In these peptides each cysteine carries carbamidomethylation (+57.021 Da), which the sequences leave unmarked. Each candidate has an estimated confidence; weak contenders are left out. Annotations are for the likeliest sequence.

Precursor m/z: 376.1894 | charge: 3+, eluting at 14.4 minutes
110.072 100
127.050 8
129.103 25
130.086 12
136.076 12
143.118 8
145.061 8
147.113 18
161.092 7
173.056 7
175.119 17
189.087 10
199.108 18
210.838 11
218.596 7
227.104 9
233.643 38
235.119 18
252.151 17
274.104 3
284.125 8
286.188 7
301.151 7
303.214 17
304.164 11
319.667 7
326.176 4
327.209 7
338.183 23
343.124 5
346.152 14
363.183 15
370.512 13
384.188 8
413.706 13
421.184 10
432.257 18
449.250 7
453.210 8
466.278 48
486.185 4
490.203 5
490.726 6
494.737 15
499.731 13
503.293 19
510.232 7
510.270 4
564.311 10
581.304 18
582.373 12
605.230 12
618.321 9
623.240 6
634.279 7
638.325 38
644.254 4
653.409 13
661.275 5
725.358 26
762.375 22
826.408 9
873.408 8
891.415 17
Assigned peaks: y1-H2O at 129.103, y1-NH3 at 130.086, immonium Y at 136.076, y1 at 147.113, y3(2+) at 233.643, int(GDT) at 274.104, b3-NH3 at 284.125, y2-NH3 at 286.188, b3 at 301.151, y2 at 303.214, y5(2+) at 319.667, y6(2+) at 363.183, prec-NH3(3+) at 370.512, b4-H2O at 384.188, y7(2+) at 413.706, y3-NH3 at 449.250, y3 at 466.278, b9(2+) at 490.726, y9(2+) at 499.731, y4 at 581.304, y5 at 638.325, b7-NH3 at 644.254, b7 at 661.275, y6 at 725.358, y7 at 826.408
Likeliest peptide: KGDTSGDYRK
Estimated confidence: 99%
PTMs: none | Elemental formula: C46H75N15O18 | Mass error: +4.4 ppm | Matched intensity: 43% | Protein match: Annexin A4 (ANXA4, P09525) | Precursor neutral mass: 1125.546 Da | Order not shown by the fragments: G2-D3
Probably co-isolated: HPEGSDAERK (3+, m/z 375.85): b2 at 235.119, b4 at 421.184, y3 at 432.257, y4 at 503.293, y5 at 618.321, b6 at 623.240, y7 at 762.375, y8 at 891.415

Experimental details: The origin of the sample is Homo sapiens. Recorded for this sample: material: stimulated saliva; extract: LysC and trypsin digest; method: nano-LC C18 reversed phase, Q Exactive HF, top12 DDA HCD. Peptide fragmentation: HCD.